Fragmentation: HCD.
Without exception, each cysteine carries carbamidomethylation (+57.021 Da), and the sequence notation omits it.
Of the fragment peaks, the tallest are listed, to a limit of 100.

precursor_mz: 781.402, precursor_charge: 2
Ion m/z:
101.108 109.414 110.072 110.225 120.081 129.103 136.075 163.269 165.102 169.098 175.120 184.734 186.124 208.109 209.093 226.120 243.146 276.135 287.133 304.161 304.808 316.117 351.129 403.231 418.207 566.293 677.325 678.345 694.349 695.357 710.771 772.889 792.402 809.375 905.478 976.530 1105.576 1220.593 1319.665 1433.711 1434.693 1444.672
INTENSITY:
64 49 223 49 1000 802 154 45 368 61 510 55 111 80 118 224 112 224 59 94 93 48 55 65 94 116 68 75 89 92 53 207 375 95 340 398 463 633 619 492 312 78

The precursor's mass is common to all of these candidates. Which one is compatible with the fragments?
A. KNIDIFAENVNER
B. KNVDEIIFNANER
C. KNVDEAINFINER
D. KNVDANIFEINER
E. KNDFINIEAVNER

Answer: C (KNVDEAINFINER).

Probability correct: 0.99
Fragment annotation: 101.108 = a(1), 120.081 = imm F, 175.120 = y(1), 226.120 = b(2)-NH3, 243.146 = b(2), 287.133 = y(2)-NH3, 304.161 = y(2), 316.117 = internal-DEA, 418.207 = y(3), 694.349 = b(12)++, 772.889 = prec-NH3++, 792.402 = y(6), 905.478 = y(7), 976.530 = y(8), 1105.576 = y(9), 1220.593 = y(10), 1319.665 = y(11), 1433.711 = y(12)